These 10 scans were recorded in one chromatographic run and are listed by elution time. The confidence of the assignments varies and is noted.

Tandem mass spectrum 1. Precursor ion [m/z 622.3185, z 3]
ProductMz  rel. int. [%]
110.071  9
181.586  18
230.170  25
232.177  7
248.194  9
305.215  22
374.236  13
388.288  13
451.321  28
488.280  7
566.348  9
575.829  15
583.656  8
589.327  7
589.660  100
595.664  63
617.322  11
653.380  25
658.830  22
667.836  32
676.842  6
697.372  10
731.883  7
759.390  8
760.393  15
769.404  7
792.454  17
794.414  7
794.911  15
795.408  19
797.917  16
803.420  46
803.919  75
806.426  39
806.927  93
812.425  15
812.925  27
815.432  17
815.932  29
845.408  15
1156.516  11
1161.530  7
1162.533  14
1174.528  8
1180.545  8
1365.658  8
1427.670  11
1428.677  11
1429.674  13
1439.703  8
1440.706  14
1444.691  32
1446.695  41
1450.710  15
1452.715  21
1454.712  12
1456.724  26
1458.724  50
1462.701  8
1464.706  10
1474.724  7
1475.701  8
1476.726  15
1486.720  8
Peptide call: [TMTpro]-S[Phospho]NENNIRSDK[TMTpro] (99%)
Modifications: a TMTpro tag on the N-terminus, phosphorylation on S1 and a TMTpro tag on K10
Precursor mass error: -0.0 ppm
Stretches of unproven order: N2-E3, N4-R7
Peak identities: 305.215 -> tag ion, 451.321 -> y1, 488.280 -> b2-98, 566.348 -> y2, 575.829 -> y7^2, 589.660 -> precursor-98^3, 617.322 -> b3-98, 653.380 -> y3, 658.830 -> b9-98^2, 697.372 -> y9^2, 792.454 -> y4-17, 845.408 -> b5-98

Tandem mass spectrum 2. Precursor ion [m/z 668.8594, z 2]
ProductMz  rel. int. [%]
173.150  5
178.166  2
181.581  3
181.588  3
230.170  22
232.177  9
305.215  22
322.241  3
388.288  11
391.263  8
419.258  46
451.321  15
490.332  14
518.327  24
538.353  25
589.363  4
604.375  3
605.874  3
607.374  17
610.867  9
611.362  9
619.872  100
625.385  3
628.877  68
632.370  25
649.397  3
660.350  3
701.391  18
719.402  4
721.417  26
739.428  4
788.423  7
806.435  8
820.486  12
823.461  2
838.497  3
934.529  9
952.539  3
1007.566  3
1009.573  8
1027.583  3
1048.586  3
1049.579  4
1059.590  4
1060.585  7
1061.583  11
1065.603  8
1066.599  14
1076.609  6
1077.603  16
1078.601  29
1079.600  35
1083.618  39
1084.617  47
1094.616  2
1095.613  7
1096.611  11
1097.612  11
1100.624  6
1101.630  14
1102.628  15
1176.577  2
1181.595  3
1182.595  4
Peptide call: [TMTpro]-NS[Phospho]GVGSK[TMTpro] (85%); or [TMTpro]-NSGVGS[Phospho]K[TMTpro] (5%)
Same sequence; the site is what is uncertain.
Modifications: a TMTpro tag on the N-terminus, phosphorylation on S2 and a TMTpro tag on K7
Precursor mass error: -0.2 ppm
Stretches of unproven order: S2-G5
Peak identities under the best match: 305.215 -> tag ion, 391.263 -> a1, 419.258 -> b1, 451.321 -> y1, 538.353 -> y2, 619.872 -> precursor-98^2, 660.350 -> precursor-17^2, 701.391 -> b5-98, 788.423 -> b6-98, 820.486 -> y6-98

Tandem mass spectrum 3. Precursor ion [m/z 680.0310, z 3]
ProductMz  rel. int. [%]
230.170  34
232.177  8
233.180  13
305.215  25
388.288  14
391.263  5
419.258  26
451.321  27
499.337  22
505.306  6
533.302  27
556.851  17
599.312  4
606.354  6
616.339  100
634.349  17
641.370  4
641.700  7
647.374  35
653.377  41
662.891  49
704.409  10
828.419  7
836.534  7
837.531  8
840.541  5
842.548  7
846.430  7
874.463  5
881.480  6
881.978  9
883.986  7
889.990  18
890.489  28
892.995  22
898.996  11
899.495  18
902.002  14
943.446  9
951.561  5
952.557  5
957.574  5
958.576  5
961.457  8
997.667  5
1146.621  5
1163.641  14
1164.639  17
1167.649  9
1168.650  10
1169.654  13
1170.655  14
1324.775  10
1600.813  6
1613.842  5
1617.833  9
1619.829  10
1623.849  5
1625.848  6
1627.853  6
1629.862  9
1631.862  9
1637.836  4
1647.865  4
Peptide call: [TMTpro]-NNT[Phospho]PDDNK[TMTpro]K[TMTpro] (99%)
Modifications: a TMTpro tag on the N-terminus, phosphorylation on T3, a TMTpro tag on K8 and a TMTpro tag on K9
Precursor mass error: -0.1 ppm
Stretches of unproven order: P4-D5, N7-K8
Peak identities: 305.215 -> tag ion, 391.263 -> a1, 419.258 -> b1, 451.321 -> y1, 499.337 -> y3^2, 505.306 -> a2, 533.302 -> b2, 556.851 -> y4^2, 616.339 -> b3-98, 647.374 -> precursor-98^3, 662.891 -> y6^2, 704.409 -> y7-98^2, 828.419 -> b5-98, 874.463 -> PDDNK[TMTpro] internal, 943.446 -> b6-98, 997.667 -> y3, 1324.775 -> y6, 1619.829 -> y8

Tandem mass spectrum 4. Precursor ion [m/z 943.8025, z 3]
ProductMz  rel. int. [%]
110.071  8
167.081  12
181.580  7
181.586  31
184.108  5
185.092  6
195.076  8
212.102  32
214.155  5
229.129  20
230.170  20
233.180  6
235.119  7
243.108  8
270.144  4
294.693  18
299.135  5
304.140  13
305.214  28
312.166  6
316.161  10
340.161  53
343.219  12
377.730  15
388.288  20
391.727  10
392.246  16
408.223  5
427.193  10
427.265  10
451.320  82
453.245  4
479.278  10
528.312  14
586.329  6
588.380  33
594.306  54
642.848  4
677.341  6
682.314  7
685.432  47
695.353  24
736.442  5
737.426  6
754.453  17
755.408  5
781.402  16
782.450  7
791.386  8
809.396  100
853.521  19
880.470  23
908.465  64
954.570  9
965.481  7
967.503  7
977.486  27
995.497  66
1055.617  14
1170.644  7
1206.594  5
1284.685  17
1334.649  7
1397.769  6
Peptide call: [TMTpro]-SSDTNVSPNQINDTTVS[Phospho]PHK[TMTpro] (99%)
Modifications: a TMTpro tag on the N-terminus, phosphorylation on S17 and a TMTpro tag on K20
Precursor mass error: +0.6 ppm
Stretches of unproven order: P8-N9, I11-S17
Peak identities: 110.071 -> imm. H, 167.081 -> SP-18 internal, 184.108 -> PN-28 internal, 185.092 -> SP internal, 212.102 -> PN internal, 235.119 -> PH internal, 243.108 -> NQ internal, 294.693 -> y2^2, 299.135 -> SPN internal, 305.214 -> tag ion, 340.161 -> PNQ internal, 343.219 -> y3^2, 377.730 -> y4-98^2, 392.246 -> b1, 427.193 -> SPNQ internal, 427.265 -> y5-98^2, 451.320 -> y1, 453.245 -> PNQI internal, 479.278 -> b2, 528.312 -> y7-98^2, 588.380 -> y2, 594.306 -> b3, 642.848 -> y9-98^2, 677.341 -> b4-18, 682.314 -> PNQIND internal, 685.432 -> y3, 695.353 -> b4, 754.453 -> y4-98, 781.402 -> a5, 791.386 -> b5-18, 809.396 -> b5, 853.521 -> y5-98, 880.470 -> a6, 908.465 -> b6, 954.570 -> y6-98, 967.503 -> a7, 977.486 -> b7-18, 995.497 -> b7, 1055.617 -> y7-98, 1170.644 -> y8-98, 1206.594 -> b9, 1284.685 -> y9-98, 1334.649 -> b10, 1397.769 -> y10-98

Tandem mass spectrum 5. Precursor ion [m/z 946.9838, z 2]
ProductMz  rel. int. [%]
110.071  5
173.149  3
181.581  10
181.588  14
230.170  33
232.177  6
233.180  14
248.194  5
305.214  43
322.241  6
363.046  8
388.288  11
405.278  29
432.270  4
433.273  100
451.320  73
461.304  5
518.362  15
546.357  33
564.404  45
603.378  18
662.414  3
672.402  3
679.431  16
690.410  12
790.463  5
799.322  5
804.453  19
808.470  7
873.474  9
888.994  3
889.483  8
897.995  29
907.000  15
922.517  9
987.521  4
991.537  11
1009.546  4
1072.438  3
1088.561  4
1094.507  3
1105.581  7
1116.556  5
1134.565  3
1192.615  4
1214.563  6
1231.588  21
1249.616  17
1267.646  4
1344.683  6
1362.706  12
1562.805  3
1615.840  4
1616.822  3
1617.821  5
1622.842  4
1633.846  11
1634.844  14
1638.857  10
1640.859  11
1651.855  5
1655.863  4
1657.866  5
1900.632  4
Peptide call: [TMTpro]-QIGSNS[Phospho]NEDIK[TMTpro] (99%)
Modifications: a TMTpro tag on the N-terminus, phosphorylation on S6 and a TMTpro tag on K11
Precursor mass error: -0.4 ppm
Stretches of unproven order: none
Peak identities: 305.214 -> tag ion, 405.278 -> a1, 433.273 -> b1, 451.320 -> y1, 518.362 -> a2, 546.357 -> b2, 564.404 -> y2, 603.378 -> b3, 662.414 -> a4, 672.402 -> b4-18, 679.431 -> y3, 690.410 -> b4, 790.463 -> y4-18, 804.453 -> b5, 808.470 -> y4, 873.474 -> b6-98, 897.995 -> precursor-98^2, 922.517 -> y5, 987.521 -> b7-98, 991.537 -> y6-98, 1105.581 -> y7-98, 1116.556 -> b8-98, 1192.615 -> y8-98, 1231.588 -> b9-98, 1344.683 -> b10-98

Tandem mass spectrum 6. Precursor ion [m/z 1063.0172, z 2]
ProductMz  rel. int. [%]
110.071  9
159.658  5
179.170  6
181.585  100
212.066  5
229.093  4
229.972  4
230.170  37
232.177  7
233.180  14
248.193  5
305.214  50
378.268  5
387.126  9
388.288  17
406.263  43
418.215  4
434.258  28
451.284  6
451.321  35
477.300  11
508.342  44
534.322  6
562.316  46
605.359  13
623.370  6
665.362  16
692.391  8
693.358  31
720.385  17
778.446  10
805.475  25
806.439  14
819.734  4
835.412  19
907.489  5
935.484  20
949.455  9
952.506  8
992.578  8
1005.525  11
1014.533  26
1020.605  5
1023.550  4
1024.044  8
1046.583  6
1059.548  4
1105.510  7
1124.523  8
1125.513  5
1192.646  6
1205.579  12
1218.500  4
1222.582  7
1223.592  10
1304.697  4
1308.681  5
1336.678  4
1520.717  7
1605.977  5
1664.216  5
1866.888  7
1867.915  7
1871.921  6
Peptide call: [TMTpro]-TAQDDNSSVLS[Phospho]DGK[TMTpro] (99%)
Modifications: a TMTpro tag on the N-terminus, phosphorylation on S11 and a TMTpro tag on K14
Precursor mass error: -1.6 ppm
Stretches of unproven order: S7-V9, L10-S11
Peak identities: 305.214 -> tag ion, 378.268 -> a1, 406.263 -> b1, 451.321 -> y1, 477.300 -> b2, 508.342 -> y2, 605.359 -> b3, 623.370 -> y3, 692.391 -> y4-98, 720.385 -> b4, 805.475 -> y5-98, 835.412 -> b5, 949.455 -> b6, 1105.510 -> b8-18, 1192.646 -> y9-98, 1222.582 -> b9, 1223.592 -> b9 M+1

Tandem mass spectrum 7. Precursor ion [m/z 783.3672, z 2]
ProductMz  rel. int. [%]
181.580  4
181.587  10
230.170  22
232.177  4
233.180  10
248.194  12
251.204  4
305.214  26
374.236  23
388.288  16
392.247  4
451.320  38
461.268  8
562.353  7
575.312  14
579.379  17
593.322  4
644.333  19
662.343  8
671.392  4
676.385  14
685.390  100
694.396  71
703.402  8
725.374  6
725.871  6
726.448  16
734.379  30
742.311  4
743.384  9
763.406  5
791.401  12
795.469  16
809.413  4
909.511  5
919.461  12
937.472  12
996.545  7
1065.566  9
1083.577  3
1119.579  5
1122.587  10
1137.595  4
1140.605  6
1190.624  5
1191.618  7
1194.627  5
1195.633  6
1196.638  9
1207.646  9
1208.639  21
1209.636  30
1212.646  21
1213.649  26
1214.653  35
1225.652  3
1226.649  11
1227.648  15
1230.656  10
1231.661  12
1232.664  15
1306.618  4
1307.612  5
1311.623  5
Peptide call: [TMTpro]-S[Phospho]SNS[Phospho]FQK[TMTpro] (60%); or [TMTpro]-SS[Phospho]NS[Phospho]FQK[TMTpro] (35%)
Same sequence; the site is what is uncertain.
Peak identities under the best match: 305.214 -> tag ion, 451.320 -> y1, 461.268 -> b2-98, 562.353 -> y2-17, 575.312 -> b3-98, 579.379 -> y2, 726.448 -> y3, 734.379 -> precursor-98^2, 742.311 -> b4-98, 795.469 -> y4-98, 909.511 -> y5-98, 996.545 -> y6-98

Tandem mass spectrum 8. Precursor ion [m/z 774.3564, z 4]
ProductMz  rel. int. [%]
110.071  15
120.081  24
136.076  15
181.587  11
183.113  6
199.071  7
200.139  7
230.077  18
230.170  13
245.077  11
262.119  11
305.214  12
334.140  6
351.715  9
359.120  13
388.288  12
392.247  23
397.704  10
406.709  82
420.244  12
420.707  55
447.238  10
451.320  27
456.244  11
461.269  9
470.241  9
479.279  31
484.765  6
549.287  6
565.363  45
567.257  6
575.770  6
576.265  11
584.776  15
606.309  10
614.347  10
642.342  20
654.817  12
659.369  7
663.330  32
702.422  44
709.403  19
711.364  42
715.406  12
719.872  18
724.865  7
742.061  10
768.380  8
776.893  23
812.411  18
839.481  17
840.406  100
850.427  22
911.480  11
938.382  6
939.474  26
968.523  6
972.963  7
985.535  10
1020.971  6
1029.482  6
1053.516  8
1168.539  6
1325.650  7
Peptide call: [TMTpro]-SSYS[Phospho]EVNDEFNINNEEHHNK[TMTpro] (99%)
Modifications: a TMTpro tag on the N-terminus, phosphorylation on S4 and a TMTpro tag on K20
Precursor mass error: +0.1 ppm
Stretches of unproven order: S4-E5, N7-E9
Peak identities: 110.071 -> imm. H, 120.081 -> imm. F, 136.076 -> imm. Y, 230.077 -> ND internal, 245.077 -> DE internal, 262.119 -> FN internal, 305.214 -> tag ion, 351.715 -> y3^2, 359.120 -> NDE internal, 392.247 -> b1, 420.244 -> y4^2, 451.320 -> y1, 461.269 -> b2-18, 479.279 -> b2, 484.765 -> y5^2, 549.287 -> y6^2, 565.363 -> y2, 606.309 -> y7^2, 614.347 -> a3, 642.342 -> b3, 654.817 -> y8-17^2, 663.330 -> y8^2, 702.422 -> y3, 711.364 -> b4-98, 719.872 -> y9^2, 768.380 -> y10-17^2, 776.893 -> y10^2, 839.481 -> y4, 840.406 -> b5-98, 850.427 -> y11^2, 938.382 -> b5, 939.474 -> b6-98, 968.523 -> y5, 1020.971 -> y14-17^2, 1029.482 -> y14^2, 1053.516 -> b7-98, 1168.539 -> b8-98, 1325.650 -> y8

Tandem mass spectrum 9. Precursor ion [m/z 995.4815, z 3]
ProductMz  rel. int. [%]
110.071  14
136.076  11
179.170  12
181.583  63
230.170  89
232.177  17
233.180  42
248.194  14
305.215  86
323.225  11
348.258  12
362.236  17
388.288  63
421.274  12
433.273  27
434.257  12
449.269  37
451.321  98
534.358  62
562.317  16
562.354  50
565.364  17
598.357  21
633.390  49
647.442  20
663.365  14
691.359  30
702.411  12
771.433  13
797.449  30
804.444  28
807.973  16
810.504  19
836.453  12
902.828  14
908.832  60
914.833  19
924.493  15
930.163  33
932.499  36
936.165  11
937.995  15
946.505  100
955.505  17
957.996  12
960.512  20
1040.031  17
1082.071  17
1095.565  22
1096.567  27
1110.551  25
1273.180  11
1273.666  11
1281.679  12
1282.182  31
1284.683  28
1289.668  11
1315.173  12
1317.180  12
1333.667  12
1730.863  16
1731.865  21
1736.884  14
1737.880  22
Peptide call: [TMTpro]-GSIAS[Phospho]S[Phospho]SHDK[TMTpro]ENEYIM[Oxidation]K[TMTpro] (25%); or [TMTpro]-GSIAS[Phospho]SS[Phospho]HDK[TMTpro]ENEYIM[Oxidation]K[TMTpro] (25%); or [TMTpro]-GSIASS[Phospho]S[Phospho]HDK[TMTpro]ENEYIM[Oxidation]K[TMTpro] (15%); or [TMTpro]-GSIAS[Phospho]SSHDK[TMTpro]ENEY[Phospho]IM[Oxidation]K[TMTpro] (10%)
Same sequence; the site is what is uncertain.
Peak identities under the best match: 110.071 -> imm. H, 136.076 -> imm. Y, 305.215 -> tag ion, 362.236 -> b1, 421.274 -> a2, 449.269 -> b2, 451.321 -> y1, 534.358 -> a3, 562.354 -> b3, 598.357 -> y2, 633.390 -> b4, 647.442 -> y3-64, 702.411 -> b5-98, 810.504 -> y4-64

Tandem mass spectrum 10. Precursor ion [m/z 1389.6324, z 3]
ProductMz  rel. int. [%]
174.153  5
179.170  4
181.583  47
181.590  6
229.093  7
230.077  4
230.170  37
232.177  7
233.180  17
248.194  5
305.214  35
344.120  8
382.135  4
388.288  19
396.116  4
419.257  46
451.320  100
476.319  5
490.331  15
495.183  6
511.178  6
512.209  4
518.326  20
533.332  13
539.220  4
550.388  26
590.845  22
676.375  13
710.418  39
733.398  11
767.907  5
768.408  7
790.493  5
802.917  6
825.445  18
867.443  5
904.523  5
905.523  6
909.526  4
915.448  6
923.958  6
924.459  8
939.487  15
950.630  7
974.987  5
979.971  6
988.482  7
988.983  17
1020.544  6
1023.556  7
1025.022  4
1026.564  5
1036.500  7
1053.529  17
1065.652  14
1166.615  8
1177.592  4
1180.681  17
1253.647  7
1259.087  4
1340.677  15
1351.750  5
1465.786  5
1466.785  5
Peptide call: [TMTpro]-NVK[TMTpro]DDGNNS[Phospho]S[Phospho]ENEVGGNNDVSSLNNDC[Carbamidomethyl]VK[TMTpro] (95%)
Modifications: a TMTpro tag on the N-terminus, a TMTpro tag on K3, phosphorylation on S9, phosphorylation on S10, carbamidomethylation on C27 and a TMTpro tag on K29
Precursor mass error: +0.8 ppm
Stretches of unproven order: G6-N7, S9-V20
Peak identities: 229.093 -> NN internal, 230.077 -> ND internal, 305.214 -> tag ion, 344.120 -> NND internal, 419.257 -> b1, 451.320 -> y1, 490.331 -> a2, 518.326 -> b2, 533.332 -> b4^2, 550.388 -> y2, 590.845 -> b5^2, 676.375 -> b7^2, 710.418 -> y3, 733.398 -> b8^2, 767.907 -> b9-98^2, 768.408 -> b9-98^2 M+1, 825.445 -> y4, 939.487 -> y5, 950.630 -> b3, 1036.500 -> y6-17, 1053.529 -> y6, 1065.652 -> b4, 1166.615 -> y7, 1180.681 -> b5, 1253.647 -> y8, 1340.677 -> y9, 1351.750 -> b7, 1465.786 -> b8, 1466.785 -> b8 M+1

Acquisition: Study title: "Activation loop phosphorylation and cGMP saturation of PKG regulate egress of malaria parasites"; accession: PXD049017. The sample originates from Plasmodium falciparum 3D7. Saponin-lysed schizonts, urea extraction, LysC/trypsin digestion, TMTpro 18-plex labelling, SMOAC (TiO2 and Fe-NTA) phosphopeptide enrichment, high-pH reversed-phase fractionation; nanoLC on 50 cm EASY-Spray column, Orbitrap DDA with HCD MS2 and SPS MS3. enzyme=trypsin. Instrument and fragmentation method: Orbitrap Eclipse, HCD.